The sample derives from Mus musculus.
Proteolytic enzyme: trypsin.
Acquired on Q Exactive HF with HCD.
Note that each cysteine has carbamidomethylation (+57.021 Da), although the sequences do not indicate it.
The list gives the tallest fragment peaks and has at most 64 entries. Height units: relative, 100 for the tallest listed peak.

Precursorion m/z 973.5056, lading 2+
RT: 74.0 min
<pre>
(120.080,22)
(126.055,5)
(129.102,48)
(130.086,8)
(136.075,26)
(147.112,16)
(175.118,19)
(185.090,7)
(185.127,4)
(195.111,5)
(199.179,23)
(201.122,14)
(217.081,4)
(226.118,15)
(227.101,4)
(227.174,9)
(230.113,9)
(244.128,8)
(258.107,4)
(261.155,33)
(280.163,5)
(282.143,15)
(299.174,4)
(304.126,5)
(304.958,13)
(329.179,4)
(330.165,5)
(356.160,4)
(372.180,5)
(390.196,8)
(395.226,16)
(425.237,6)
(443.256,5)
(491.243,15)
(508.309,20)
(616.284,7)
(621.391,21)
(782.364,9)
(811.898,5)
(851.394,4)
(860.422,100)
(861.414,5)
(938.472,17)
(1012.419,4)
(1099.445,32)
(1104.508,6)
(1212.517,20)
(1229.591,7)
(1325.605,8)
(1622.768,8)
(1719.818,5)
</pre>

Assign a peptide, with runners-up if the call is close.
1. ILPPSLLISDDYQTENK, 0.99

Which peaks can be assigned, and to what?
[(129.102, "y1-H2O"), (130.086, "y1-NH3"), (136.075, "imm(Y)"), (147.112, "y1"), (185.090, "internal PS"), (195.111, "internal PP"), (199.179, "a2"), (201.122, "internal SL"), (227.174, "b2"), (230.113, "internal QT"), (244.128, "y2-NH3"), (261.155, "y2"), (282.143, "internal PPS"), (372.180, "y3-H2O"), (390.196, "y3"), (395.226, "internal LPPS"), (491.243, "y4"), (508.309, "b5"), (621.391, "b6"), (782.364, "y6"), (811.898, "y14 2+"), (860.422, "y15 2+"), (1012.419, "y8"), (1099.445, "y9"), (1212.517, "y10"), (1325.605, "y11"), (1622.768, "y14"), (1719.818, "y15")]